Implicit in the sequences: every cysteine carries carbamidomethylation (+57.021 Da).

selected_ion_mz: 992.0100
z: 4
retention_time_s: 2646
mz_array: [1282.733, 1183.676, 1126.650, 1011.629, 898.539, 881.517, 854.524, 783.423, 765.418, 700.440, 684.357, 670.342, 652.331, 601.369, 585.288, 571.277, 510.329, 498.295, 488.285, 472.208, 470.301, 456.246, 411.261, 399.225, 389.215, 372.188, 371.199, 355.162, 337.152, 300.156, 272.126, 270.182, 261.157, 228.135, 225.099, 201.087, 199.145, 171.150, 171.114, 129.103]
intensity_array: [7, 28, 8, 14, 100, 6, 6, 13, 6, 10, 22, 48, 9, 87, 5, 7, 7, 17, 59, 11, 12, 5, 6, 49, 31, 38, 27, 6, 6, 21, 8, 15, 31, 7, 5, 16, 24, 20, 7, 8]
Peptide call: [+42.0106]-VFSTTDRESFEAVSSWREKVVAEVGDIPTVLVQNK
Certainty: very likely
Other contenders: nothing close
Modified residues: acetylation on the N-terminus | Chemical formula: C176H278N46O58 | Precursor error: -2.8 ppm | Share of listed intensity explained: 75% | From protein: Ras-related protein Rab-23 (RAB23, Q9ULC3) | Taxon: Homo sapiens
Ion assignments:
898.539	y8
601.369	y5
488.285	y4
399.225	internal VVAE
372.188	y3-NH3
389.215	y3
261.157	y2
1183.676	y11
199.145	internal VV
300.156	internal EAV
171.150	internal VV-CO
201.087	internal EA
270.182	internal VVA
1011.629	y9
700.440	y6
272.126	internal VGD
129.103	y1-H2O
1126.650	y10
228.135	internal VQ
171.114	internal AV
1282.733	y12
510.329	internal PTVLV
411.261	internal IPTV
881.517	y8-NH3

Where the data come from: Sample origin: Homo sapiens. The experiment used HCD for fragmentation.